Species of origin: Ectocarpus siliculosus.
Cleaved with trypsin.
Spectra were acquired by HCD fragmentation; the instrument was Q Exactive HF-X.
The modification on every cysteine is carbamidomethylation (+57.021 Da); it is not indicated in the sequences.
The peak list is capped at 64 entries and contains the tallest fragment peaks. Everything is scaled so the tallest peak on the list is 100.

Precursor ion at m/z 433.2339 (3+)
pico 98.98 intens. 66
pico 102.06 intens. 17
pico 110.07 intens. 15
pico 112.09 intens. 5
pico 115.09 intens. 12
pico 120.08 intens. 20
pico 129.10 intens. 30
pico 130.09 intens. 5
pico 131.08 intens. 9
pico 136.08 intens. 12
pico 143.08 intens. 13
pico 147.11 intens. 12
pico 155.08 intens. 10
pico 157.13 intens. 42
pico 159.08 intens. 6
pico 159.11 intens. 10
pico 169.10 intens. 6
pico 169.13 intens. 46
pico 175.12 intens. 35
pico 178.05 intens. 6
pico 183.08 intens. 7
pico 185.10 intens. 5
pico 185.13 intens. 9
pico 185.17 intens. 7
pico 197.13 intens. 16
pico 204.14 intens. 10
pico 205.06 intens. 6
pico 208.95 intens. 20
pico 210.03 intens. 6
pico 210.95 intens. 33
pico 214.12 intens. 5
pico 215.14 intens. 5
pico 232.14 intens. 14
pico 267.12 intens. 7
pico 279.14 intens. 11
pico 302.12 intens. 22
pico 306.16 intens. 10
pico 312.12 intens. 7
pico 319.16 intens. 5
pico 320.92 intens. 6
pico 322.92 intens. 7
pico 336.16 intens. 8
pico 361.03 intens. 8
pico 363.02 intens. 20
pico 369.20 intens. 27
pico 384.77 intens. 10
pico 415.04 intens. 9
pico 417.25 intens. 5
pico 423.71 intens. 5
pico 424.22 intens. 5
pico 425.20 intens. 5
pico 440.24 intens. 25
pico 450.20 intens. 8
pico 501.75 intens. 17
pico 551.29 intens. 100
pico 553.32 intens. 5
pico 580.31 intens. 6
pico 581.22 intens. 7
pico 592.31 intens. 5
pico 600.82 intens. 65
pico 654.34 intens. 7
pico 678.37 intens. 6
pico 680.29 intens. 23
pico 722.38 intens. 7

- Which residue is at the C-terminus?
  Residue: arginine (R).

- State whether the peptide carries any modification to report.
  No, none.

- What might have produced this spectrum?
  1. PVVGRENEIER, 99%

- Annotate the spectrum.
  175.12 y1 +R
417.25 y3 +IE
501.75 y8 2+
551.29 y9 2+ +V
600.82 y10 2+ +V
197.13 b2 +PV
592.31 y10-NH3 2+
169.13 a2
102.06 imm(E)
112.09 imm(R-NH3)